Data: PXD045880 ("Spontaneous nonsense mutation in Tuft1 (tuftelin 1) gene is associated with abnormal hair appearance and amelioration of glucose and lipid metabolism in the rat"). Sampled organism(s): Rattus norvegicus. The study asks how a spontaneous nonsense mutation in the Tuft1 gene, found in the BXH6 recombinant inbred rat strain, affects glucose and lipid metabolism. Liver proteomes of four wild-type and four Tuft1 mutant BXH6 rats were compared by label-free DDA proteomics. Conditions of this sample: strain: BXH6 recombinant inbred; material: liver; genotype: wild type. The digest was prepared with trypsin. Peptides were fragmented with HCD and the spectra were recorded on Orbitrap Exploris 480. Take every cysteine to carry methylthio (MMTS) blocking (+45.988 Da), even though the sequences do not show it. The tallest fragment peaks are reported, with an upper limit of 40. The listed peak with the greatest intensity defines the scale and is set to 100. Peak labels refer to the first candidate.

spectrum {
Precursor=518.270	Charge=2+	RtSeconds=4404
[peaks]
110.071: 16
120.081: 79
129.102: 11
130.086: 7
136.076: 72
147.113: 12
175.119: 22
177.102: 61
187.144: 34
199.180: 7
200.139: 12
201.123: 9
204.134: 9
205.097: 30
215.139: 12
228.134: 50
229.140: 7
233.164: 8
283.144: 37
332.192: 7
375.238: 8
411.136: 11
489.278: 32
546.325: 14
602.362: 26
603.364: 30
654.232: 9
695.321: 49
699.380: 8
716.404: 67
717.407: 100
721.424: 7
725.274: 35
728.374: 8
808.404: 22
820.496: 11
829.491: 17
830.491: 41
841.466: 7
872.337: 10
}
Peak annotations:
147.113 → y1
204.134 → y2
332.192 → y3
546.325 → y5
695.321 → y6
808.404 → y7
228.134 → b3
129.102 → y1-H2O
130.086 → y1-NH3
200.139 → a3
Match: GGLLCTLQGK [99%]
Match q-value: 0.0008 | Source protein: Glycosylphosphatidylinositol anchor attachment 1 (Gpaa1, F7EVW7) | Species: Rattus norvegicus | Measured neutral mass: 1034.525 Da
Likely co-fragmented peptide: YFAGWCDK (2+), giving y3 411.136, y5 654.232, y6 725.274, y7 872.337